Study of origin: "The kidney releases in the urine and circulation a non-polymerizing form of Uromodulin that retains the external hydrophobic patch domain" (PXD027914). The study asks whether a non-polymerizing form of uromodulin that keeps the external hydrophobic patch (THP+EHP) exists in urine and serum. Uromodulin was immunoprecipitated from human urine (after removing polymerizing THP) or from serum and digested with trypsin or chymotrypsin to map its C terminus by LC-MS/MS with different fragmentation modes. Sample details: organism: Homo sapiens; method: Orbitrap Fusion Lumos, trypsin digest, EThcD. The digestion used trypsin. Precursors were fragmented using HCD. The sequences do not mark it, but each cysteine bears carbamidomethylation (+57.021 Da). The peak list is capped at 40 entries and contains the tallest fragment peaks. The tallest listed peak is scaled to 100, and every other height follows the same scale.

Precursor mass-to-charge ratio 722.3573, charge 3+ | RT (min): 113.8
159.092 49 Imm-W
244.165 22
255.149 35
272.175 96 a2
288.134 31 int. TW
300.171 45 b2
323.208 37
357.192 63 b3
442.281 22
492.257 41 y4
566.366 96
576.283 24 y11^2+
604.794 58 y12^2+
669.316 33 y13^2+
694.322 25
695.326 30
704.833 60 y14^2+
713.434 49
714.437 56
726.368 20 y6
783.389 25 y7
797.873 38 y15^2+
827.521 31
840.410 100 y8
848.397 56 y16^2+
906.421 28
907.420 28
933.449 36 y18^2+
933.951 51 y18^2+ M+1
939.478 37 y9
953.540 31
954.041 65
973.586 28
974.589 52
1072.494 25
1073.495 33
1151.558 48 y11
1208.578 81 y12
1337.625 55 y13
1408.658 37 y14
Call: WLGITWAEGPDVGGPHGPYR, confident, 99%
Modified residues: none
Precursor mass error: +0.5 ppm
Intensity explained: 61%
Backbone bonds with an ion: 13 of 19
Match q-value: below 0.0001
Neutral mass: 2164.050 Da
Residues whose order the peaks leave open: W1-L2, P10-D11, P15-H16, G17-R20